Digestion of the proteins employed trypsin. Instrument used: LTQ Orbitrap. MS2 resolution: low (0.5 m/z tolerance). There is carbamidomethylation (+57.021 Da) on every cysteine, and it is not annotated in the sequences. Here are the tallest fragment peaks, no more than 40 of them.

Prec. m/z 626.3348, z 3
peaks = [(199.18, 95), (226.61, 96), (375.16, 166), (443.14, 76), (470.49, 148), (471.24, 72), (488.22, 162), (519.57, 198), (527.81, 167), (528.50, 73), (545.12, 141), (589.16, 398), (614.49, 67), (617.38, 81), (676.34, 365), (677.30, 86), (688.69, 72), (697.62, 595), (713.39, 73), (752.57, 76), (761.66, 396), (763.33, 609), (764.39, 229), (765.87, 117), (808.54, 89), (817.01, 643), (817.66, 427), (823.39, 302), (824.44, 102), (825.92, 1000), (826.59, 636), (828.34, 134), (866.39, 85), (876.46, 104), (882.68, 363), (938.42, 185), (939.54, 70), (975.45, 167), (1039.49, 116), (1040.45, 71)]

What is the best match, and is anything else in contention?
  LLEKPKDDDFSLELSK	0.99

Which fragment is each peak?
a2 199.18
b8++ 470.49
b9++ 527.81
y5 589.16
y6 676.34
y6 M+1 677.30
y12++ 697.62
y13-H2O++ 752.57
y13++ 761.66
b13++ 765.87
y14-H2O++ 817.01
y7 823.39
y14++ 825.92
b15++ 866.39
y15++ 882.68
y8 938.42

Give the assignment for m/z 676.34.
m/z: 676.34 | Ion: y6 | Description: the last 6 residues (SLELSK), charge 1+

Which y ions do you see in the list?
y5, y6, y7, y8, y12, y13, y14 and y15.

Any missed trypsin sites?
1: after K6.

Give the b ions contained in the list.
b8, b9, b13 and b15.